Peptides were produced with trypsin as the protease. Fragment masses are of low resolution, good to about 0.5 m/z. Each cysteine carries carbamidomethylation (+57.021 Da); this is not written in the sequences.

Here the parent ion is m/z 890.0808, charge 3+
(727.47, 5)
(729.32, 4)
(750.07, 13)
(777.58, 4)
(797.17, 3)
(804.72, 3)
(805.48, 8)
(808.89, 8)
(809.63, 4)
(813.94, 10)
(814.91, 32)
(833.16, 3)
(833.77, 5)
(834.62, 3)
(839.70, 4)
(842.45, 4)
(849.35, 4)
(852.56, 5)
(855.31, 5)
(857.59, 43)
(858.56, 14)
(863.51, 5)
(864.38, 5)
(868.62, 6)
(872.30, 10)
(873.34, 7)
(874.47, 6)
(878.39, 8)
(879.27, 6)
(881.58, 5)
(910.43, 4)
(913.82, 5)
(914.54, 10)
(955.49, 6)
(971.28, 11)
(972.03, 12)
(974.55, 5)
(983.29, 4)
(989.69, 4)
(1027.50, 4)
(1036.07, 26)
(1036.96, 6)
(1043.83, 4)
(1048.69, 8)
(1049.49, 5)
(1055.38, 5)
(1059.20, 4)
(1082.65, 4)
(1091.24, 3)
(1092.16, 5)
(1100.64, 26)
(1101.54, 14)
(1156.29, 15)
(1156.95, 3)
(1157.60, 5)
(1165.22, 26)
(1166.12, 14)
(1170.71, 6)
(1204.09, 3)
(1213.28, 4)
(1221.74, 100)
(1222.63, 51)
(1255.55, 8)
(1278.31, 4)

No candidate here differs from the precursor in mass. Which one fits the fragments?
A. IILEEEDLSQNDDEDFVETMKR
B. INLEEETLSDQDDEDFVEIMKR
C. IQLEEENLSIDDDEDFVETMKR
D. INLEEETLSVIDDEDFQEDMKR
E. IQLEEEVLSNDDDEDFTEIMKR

A = IILEEEDLSQNDDEDFVETMKR.

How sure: 99%
Peak identities: 910.43 (y7), 750.07 (y12++), 813.94 (y13++), 857.59 (y14++), 971.28 (y16++), 1036.07 (y17++), 1100.64 (y18++), 1165.22 (y19++), 1221.74 (y20++), 814.91 (y20+++), 727.47 (b6), 842.45 (b7), 955.49 (b8), 1170.71 (b10)